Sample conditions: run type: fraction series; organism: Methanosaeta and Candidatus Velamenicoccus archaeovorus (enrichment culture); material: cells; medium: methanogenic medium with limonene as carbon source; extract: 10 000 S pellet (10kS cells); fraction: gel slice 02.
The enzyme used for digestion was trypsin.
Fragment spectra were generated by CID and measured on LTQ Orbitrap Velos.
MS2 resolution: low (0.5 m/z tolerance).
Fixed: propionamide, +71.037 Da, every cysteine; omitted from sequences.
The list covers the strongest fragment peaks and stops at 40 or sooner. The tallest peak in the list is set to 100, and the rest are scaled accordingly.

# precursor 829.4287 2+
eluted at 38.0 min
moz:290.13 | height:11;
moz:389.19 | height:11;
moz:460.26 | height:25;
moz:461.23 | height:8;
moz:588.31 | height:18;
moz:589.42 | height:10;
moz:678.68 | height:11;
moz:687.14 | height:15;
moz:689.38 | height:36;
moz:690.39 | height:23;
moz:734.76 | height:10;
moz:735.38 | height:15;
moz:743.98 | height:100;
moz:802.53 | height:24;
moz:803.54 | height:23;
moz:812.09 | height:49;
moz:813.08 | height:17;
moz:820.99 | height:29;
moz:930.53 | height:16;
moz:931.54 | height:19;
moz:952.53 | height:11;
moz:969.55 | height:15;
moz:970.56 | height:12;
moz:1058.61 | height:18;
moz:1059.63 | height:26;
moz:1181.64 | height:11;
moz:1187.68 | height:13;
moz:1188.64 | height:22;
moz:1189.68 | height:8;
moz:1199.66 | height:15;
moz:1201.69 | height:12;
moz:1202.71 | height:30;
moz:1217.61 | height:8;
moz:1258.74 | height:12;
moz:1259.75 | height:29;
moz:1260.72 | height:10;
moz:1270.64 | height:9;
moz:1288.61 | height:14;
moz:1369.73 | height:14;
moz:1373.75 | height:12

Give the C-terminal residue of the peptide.
R, that is, arginine.

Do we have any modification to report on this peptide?
No, none to report.

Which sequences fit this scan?
TALGQEQQLTQAVDR
Chance of being right: 0.99

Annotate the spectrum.
y2 +DR 290.13; y3 +V 389.19; y4 +A 460.26; y5 +Q 588.31; y6 +T 689.38; y7 +L 802.53; y8 +Q 930.53; y9 +Q 1058.61; y10 +E 1187.68; y12++ +GQ 687.14; b9 969.55; b9-NH3 952.53; b11-NH3 1181.64; y4 M+1 461.23

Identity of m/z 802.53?
That peak, m/z 802.53, is y7: the last 7 residues (LTQAVDR), charge 1+.

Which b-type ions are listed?
b9.